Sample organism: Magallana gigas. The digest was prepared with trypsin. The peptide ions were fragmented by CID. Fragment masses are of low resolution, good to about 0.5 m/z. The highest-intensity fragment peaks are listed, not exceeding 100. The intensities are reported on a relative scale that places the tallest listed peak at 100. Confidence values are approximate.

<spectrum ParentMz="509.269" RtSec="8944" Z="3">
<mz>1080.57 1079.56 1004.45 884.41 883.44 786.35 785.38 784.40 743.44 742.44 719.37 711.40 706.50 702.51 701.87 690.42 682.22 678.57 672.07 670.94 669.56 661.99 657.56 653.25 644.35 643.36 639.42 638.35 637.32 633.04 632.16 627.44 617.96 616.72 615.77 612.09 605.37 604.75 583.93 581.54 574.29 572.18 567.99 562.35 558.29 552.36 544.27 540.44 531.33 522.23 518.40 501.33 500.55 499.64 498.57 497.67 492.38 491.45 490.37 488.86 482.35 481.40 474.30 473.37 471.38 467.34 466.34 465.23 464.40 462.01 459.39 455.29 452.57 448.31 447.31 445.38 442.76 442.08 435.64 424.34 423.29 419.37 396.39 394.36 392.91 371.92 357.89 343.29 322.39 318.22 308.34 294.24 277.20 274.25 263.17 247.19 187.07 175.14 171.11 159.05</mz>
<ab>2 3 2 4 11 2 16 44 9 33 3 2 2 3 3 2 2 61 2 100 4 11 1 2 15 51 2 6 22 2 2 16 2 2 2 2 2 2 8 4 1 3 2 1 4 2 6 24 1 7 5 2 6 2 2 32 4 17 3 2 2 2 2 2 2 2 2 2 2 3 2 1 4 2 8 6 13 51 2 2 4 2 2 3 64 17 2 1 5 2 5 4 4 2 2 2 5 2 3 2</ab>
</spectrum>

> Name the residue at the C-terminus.
Lysine, symbol K.

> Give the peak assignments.
392.91 y6++
678.57 y11++
442.08 y7++
643.36 b6+
784.40 y6+
742.44 b7+
540.44 y9++
637.32 y5+
371.92 b7++
785.38 y6+ isotope
644.35 b6+ isotope
883.44 y7+
743.44 b7+ isotope
447.31 b4+
522.23 y4+
544.27 b5+
445.38 b8++
638.35 y5+ isotope
277.20 y2-NH3+
423.29 y3+
884.41 y7+ isotope
294.24 y2+
171.11 b2+
1079.56 y9+
604.75 y10++
552.36 b10++
1080.57 y9+ isotope
448.31 b4+ isotope
424.34 y3+ isotope

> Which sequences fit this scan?
#1 GLFEPVVFDVEFK (confident)

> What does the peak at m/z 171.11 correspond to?
m/z 171.11 corresponds to b2+, i.e. the first 2 residues (GL), charge 1+.

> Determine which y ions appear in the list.
y2, y3, y4, y5, y6, y7, y9, y10 and y11.

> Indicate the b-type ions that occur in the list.
b2, b4, b5, b6, b7, b8 and b10.

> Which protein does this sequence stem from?
Integrin alpha second immunoglobulin-like domain-containing protein (A0A8W8M8W7), residues 574 to 586; the same sequence is also encoded elsewhere (other genes: 1).